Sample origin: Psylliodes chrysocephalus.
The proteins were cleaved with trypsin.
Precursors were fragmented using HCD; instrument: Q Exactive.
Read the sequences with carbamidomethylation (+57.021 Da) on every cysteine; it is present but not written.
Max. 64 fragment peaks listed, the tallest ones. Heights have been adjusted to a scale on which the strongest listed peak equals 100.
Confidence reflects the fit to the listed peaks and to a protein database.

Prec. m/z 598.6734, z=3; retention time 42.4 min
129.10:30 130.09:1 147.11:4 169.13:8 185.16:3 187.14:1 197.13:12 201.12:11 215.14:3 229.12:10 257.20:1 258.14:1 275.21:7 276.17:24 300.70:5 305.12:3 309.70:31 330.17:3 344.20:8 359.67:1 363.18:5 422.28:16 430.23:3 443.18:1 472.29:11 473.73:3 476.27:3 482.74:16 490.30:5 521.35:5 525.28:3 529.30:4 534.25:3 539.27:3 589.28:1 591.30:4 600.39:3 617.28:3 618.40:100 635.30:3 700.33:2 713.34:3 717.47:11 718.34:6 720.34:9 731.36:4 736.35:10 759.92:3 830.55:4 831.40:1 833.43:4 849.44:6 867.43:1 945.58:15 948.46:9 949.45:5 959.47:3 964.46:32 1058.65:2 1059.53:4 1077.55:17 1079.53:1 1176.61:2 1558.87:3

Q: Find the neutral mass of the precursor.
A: 1792.998 Da, calculated as (m/z − 1.00728) × 3.

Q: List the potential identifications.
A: FKEETTIDLVPVFKK [0.99]

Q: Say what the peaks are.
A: y1 at 147.11; y2 at 275.21; y3 at 422.28; y4 at 521.35; y5 at 618.40; y5 2+ at 309.70; y6 at 717.47; y7 at 830.55; y8 at 945.58; y9 at 1058.65; y13 2+ at 759.92; b2 at 276.17; b4 at 534.25; b5 at 635.30; b6 at 736.35; b7 at 849.44; b8 at 964.46; b8 2+ at 482.74; b9 at 1077.55; b9 2+ at 539.27; b10 at 1176.61; y1-H2O at 129.10; y1-NH3 at 130.09; y2-H2O at 257.20; b5-H2O at 617.28; b6-H2O at 718.34; b6-H2O 2+ at 359.67; b8-H2O 2+ at 473.73; b9-H2O at 1059.53; int(VP-CO) at 169.13; int(TI-CO) at 187.14; int(VP) at 197.13; int(ID-CO) at 201.12; int(TI) at 215.14; int(ID) at 229.12; int(KE) at 258.14; int(TID) at 330.17; int(PVF) at 344.20; int(PVFK) at 472.29